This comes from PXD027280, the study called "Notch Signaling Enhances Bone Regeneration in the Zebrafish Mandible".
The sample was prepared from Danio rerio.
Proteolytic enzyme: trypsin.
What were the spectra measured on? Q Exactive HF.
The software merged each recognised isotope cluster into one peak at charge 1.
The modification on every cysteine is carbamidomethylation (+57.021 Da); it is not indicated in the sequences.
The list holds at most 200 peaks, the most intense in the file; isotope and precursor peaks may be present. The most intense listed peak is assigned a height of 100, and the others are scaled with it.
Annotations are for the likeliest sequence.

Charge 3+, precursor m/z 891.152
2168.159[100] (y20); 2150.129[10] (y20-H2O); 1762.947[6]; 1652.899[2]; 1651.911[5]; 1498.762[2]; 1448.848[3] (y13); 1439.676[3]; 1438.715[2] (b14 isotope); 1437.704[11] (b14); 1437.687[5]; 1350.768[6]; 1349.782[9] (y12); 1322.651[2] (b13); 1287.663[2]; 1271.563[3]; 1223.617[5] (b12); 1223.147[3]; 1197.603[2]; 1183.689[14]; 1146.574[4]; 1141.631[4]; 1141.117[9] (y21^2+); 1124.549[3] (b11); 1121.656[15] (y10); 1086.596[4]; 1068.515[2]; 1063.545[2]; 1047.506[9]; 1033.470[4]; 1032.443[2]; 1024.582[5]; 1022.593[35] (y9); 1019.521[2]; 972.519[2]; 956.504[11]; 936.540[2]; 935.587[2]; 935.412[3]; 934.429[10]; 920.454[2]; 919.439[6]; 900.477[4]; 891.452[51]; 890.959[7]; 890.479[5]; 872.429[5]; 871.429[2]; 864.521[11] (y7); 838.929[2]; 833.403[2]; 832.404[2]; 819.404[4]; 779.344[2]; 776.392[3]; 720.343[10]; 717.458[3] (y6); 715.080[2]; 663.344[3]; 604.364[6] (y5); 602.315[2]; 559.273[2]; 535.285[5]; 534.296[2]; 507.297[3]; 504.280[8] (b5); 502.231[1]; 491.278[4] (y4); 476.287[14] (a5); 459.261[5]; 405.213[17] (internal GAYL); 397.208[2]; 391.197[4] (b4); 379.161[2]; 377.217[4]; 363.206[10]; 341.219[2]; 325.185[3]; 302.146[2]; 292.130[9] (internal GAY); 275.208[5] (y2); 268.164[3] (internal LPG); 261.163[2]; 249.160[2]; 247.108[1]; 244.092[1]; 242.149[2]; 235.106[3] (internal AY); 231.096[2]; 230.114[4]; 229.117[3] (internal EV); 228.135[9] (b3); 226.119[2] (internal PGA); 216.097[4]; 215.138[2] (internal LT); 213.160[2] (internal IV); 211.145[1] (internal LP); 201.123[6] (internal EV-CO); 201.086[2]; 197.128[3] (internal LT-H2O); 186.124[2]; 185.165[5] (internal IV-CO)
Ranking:
- VGAYLPGAHEEVVDIVSAFILTDKK: secure
Chemical formula: C123H195N29O37 | Theoretical neutral mass: 2670.4269 Da | Matched intensity: 52% | Backbone bonds with an ion: 14 of 24 | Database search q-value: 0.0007 | Protein match: Major vault protein (mvp, Q6P3L0) | Residues: 205-229 | Organism: Danio rerio